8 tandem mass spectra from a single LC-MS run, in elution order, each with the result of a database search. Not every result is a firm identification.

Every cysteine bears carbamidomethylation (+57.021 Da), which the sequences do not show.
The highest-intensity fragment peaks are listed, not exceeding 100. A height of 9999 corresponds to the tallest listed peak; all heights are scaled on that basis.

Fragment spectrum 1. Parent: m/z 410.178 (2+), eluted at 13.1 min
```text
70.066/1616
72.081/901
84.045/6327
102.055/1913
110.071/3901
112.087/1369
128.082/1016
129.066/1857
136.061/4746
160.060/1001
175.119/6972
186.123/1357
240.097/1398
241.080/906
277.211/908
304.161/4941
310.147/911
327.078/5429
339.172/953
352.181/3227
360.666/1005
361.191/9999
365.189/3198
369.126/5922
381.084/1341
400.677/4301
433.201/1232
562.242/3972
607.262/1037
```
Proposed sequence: none found

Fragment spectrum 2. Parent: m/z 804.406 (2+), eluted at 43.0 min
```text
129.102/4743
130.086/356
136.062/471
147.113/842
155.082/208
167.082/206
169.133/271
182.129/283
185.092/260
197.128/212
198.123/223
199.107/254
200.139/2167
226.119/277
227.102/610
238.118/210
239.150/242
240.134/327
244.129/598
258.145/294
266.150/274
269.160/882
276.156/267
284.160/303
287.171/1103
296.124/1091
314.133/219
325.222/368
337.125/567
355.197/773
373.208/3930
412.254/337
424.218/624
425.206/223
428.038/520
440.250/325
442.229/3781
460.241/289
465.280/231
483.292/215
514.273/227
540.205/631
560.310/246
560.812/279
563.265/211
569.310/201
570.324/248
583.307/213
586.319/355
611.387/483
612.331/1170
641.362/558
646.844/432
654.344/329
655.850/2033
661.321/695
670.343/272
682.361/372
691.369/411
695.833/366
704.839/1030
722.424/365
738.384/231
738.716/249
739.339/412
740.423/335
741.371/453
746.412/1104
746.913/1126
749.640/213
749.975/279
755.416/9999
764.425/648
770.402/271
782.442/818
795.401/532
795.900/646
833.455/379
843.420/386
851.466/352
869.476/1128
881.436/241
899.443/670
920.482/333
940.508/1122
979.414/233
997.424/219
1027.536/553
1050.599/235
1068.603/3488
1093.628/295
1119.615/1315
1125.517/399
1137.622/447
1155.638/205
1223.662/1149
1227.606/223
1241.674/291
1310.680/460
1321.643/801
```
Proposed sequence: unknown

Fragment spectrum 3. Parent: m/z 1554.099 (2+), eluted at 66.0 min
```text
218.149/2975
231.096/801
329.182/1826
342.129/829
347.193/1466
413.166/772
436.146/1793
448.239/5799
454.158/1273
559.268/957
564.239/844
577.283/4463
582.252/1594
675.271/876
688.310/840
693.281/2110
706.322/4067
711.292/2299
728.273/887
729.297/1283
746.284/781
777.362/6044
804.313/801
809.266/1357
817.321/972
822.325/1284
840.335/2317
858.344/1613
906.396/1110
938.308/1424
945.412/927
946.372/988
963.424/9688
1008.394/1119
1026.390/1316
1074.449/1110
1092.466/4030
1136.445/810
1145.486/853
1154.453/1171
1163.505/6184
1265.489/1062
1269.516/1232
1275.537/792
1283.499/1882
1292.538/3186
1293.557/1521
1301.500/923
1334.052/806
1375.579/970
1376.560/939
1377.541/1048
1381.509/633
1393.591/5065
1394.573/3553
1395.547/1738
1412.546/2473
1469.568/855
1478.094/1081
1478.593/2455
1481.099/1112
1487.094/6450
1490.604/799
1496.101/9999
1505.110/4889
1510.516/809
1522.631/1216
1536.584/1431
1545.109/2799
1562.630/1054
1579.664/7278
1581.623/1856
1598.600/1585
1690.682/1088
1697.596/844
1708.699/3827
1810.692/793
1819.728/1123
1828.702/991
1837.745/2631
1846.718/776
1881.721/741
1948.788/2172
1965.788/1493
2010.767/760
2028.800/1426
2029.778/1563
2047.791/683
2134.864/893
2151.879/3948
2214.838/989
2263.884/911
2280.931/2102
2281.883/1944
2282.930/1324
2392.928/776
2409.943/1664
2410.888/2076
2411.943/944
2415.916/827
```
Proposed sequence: EGS(+79.97)SEKEEGEQEEGETEAEGEAEETEAK (tentative) or EGSS(+79.97)EKEEGEQEEGETEAEGEAEETEAK (tentative)
Peak identities for the leading candidate:
963.424 y9
1579.664 y15
1163.505 y11
777.362 y7
448.239 y4
1393.591 y13
1505.110 prec-H3PO4++
577.283 y5
706.322 y6
1092.466 y10
2151.879 y20
1708.699 y16
1292.538 y12
218.149 y2
1545.109 prec-H2O++
1837.745 y17
1948.788 y18-NH3
2280.931 y21
329.182 y3-H2O
2409.943 y22
858.344 b8-H3PO4
1965.788 y18
347.193 y3
938.308 b8-H2O
809.266 b7-H2O
729.297 b7-H3PO4
1269.516 y23++
1522.631 y14
1819.728 y17-H2O
906.396 y8
1074.449 y10-H2O
1690.682 y16-H2O
1562.630 y15-NH3
1377.541 y25++
1375.579 y13-H2O
559.268 y5-H2O
1376.560 y13-NH3
945.412 y9-H2O
1301.500 b12-H3PO4
2263.884 y21-NH3
2134.864 y20-NH3
1145.486 y11-H2O
688.310 y6-H2O
1510.516 b13-H2O
1334.052 y24++
231.096 internal ET
1275.537 y12-NH3
1846.718 b17-H3PO4
2392.928 y22-NH3

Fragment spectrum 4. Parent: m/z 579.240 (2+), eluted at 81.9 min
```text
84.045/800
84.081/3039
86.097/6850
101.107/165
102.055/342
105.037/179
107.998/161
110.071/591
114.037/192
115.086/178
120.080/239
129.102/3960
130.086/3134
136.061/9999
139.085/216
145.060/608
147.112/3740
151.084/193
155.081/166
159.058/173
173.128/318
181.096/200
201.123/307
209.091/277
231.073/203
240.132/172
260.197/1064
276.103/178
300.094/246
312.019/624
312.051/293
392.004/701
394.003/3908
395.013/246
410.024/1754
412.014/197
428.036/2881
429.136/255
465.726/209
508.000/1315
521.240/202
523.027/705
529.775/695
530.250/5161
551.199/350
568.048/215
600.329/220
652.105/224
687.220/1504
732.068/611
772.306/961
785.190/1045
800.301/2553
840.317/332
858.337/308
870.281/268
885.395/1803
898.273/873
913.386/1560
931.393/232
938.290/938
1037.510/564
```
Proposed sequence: KNDEDES(+79.97)LK (speculative)
Peak identities:
86.097 imm L/I
530.250 prec-H3PO4++
129.102 y1-H2O
147.112 y1
130.086 y1-NH3
84.081 imm K-NH3
800.301 y6
913.386 b8-H3PO4
260.197 y2
898.273 b7
84.045 imm E-H2O
102.055 imm E
931.393 y8-H3PO4
101.107 a1

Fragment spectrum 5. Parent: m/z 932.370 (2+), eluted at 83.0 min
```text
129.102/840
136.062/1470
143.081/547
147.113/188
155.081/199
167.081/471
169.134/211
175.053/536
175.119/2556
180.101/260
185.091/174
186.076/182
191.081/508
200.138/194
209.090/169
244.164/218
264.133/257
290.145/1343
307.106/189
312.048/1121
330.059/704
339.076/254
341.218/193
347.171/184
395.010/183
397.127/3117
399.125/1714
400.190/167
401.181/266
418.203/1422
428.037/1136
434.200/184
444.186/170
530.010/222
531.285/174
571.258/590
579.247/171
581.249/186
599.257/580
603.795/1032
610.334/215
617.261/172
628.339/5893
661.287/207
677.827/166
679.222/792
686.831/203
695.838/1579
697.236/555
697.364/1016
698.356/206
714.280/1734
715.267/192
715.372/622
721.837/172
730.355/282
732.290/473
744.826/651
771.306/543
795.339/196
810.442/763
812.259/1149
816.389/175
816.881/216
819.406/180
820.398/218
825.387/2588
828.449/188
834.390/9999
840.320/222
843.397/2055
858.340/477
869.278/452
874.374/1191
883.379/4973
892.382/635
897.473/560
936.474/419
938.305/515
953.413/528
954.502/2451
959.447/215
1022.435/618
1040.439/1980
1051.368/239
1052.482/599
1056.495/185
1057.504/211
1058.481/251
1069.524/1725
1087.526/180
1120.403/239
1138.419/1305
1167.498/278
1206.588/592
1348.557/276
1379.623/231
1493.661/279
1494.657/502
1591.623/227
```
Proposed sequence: (-17.03)-QPS(+79.97)PSHDGSLS(+79.97)PLQDR (good) or (-17.03)-QPS(+79.97)PSHDGS(+79.97)LSPLQDR (speculative)
Modifications: cyclisation to pyroglutamate on the N-terminus, phosphorylation on S3 and phosphorylation on S11
Explained intensity: 48%
Peak identities for the leading candidate:
628.339 y5
883.379 prec-H3PO4++
175.119 y1
954.502 y9-H3PO4
714.280 b7-H3PO4
1069.524 y10-H3PO4
695.838 y13-H3PO4++
418.203 y3
290.145 y2
1138.419 b11-H3PO4
812.259 b7
603.795 y11-H3PO4++
697.364 y6-H3PO4
679.222 b6-H2O
810.442 y7-H3PO4
744.826 y13++
1052.482 y9
1206.588 y11-H3PO4
599.257 b6-H3PO4
897.473 y8-H3PO4
697.236 b6
771.306 b8-H3PO4
938.305 b9-H2O
191.081 b2-H2O
858.340 b9-H3PO4
167.081 internal PS-H2O
869.278 b8
1167.498 y10
1348.557 b13-H3PO4
401.181 y3-NH3
610.334 y5-H2O
795.339 y6
185.091 internal PS
531.285 y4
209.090 b2
400.190 y3-H2O

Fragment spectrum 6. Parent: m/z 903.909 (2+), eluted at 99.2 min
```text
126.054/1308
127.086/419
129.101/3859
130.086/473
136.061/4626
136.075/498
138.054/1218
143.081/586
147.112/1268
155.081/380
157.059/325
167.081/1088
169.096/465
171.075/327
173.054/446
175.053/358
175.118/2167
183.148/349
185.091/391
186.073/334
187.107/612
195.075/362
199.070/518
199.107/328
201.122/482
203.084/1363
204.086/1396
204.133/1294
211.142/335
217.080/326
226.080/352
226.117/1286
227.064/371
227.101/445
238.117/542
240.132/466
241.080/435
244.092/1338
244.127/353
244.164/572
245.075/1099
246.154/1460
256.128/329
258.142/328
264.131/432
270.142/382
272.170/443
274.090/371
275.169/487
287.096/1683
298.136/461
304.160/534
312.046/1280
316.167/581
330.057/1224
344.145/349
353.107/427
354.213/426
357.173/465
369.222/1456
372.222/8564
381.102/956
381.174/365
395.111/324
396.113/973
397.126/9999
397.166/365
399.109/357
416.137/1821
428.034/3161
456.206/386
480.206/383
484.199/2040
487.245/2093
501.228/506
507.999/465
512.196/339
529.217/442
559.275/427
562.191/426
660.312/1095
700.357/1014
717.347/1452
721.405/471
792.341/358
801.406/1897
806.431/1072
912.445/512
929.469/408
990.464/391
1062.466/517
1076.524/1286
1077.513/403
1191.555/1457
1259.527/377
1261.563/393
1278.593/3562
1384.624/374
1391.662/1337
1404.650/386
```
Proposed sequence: no confident match

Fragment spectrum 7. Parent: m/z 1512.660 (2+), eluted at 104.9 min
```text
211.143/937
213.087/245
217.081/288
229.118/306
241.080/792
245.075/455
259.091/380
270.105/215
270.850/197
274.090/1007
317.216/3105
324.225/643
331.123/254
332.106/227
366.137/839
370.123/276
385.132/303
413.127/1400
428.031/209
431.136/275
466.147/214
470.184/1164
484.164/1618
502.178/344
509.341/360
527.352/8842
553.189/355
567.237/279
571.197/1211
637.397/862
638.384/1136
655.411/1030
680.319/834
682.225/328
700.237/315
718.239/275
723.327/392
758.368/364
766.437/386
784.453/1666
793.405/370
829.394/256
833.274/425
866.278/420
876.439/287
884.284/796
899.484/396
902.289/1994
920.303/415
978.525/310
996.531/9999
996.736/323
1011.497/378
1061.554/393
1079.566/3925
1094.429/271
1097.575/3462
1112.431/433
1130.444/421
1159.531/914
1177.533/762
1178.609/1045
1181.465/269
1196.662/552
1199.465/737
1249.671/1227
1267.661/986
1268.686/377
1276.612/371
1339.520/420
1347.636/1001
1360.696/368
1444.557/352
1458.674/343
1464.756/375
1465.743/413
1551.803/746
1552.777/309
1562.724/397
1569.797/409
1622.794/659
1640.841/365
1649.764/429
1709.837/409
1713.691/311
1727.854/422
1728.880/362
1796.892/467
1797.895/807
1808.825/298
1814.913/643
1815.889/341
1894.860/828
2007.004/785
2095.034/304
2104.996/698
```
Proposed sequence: EEGDASEDSPLSSASSQAVT(+79.97)PDEQPILGK (firm)
Modifications: phosphorylation on T20
Explained intensity: 72%
Peak identities:
996.531 y9
527.352 y5
1079.566 y10-H3PO4
317.216 y3
902.289 b9-H2O
784.453 y7
484.164 b5-H2O
413.127 b4-H2O
1249.671 y12-H3PO4
571.197 b6-H2O
470.184 internal PDEQ
638.384 y6-NH3
655.411 y6
1347.636 y12
211.143 internal PL
1159.531 y10-H2O
680.319 internal PDEQPI
1894.860 y18
1797.895 y18-H3PO4 M+1
241.080 b2-H2O
2007.004 y20-H3PO4
1177.533 y10
1551.803 y15-H3PO4
1199.465 b12-H2O
2104.996 y20
324.225 internal PIL
1796.892 y18-H3PO4
245.075 internal ED
1112.431 b11-H2O
1649.764 y15
833.274 b8
1130.444 b11
920.303 b9
1709.837 y17-H3PO4
1562.724 y14
899.484 y8
766.437 y7-H2O
259.091 b2
1464.756 y14-H3PO4
1276.612 y11
1444.557 b15-H2O
502.178 b5
1458.674 y13-NH3
700.237 b7-H2O
978.525 y9-H2O
217.081 internal SE
567.237 internal PDEQP
431.136 b4
718.239 b7
331.123 internal GDAS
213.087 internal PD
332.106 internal SED

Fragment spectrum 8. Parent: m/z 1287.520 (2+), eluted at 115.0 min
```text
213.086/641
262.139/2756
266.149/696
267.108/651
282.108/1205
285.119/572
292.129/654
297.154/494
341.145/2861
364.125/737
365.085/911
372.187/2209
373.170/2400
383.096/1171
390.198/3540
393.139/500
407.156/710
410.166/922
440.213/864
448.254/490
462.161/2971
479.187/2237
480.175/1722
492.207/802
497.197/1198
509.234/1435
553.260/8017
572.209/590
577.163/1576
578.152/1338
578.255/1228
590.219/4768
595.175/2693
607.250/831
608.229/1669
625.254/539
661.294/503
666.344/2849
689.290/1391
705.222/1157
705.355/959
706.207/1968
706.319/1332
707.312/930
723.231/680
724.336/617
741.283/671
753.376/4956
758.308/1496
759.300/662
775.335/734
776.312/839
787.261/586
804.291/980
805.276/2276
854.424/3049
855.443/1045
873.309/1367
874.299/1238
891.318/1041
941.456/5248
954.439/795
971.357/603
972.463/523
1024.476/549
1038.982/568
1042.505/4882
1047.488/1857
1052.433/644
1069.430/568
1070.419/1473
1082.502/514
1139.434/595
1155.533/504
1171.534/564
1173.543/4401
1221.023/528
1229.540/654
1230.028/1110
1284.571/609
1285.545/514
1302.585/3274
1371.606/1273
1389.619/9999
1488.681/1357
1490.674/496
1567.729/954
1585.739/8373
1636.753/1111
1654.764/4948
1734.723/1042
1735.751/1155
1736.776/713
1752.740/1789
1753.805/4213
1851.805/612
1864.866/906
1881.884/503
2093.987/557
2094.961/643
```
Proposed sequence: QSS(+79.97)PDQVS(+79.97)PVSEMTSTSLYQDK (fair) or QS(+79.97)SPDQVS(+79.97)PVSEMTSTSLYQDK (speculative)
Peak identities for the leading candidate:
1389.619 y12
1585.739 y14
553.260 y4
941.456 y8
753.376 y6
1654.764 y15-H3PO4
1042.505 y9
1173.543 y10
390.198 y3
1302.585 y11
854.424 y7
341.145 internal PDQ
666.344 y5
262.139 y2
595.175 b5
373.170 y3-NH3
805.276 b7-NH3
372.187 y3-H2O
706.207 b6-NH3
1047.488 y19-H3PO4++
1752.740 y15
577.163 b5-H2O
1488.681 y13
578.152 b5-NH3
1371.606 y12-H2O
497.197 b5-H3PO4
383.096 b3
705.222 b6-H2O
1734.723 y15-H2O
891.318 b8-H3PO4
804.291 b7-H2O
1567.729 y14-H2O
365.085 b3-H2O
440.213 internal PDQV
364.125 internal VS(+79.97)P
407.156 internal YQD
723.231 b6
292.129 internal YQ
213.086 internal PD
1851.805 y16
1284.571 y11-H2O
285.119 b3-H3PO4
625.254 b6-H3PO4
1155.533 y10-H2O
1881.884 y17-H3PO4

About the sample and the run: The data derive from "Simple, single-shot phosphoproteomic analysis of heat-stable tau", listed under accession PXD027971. The study covers Macaca mulatta and Rattus norvegicus. Experimental condition: material: dorsolateral prefrontal cortex; time: 28.6 years of age; age group: aged; extract: heat-stable fraction, TiO2 phosphopeptide enrichment. The peptides result from digestion with trypsin. The mass spectrometer was Q Exactive.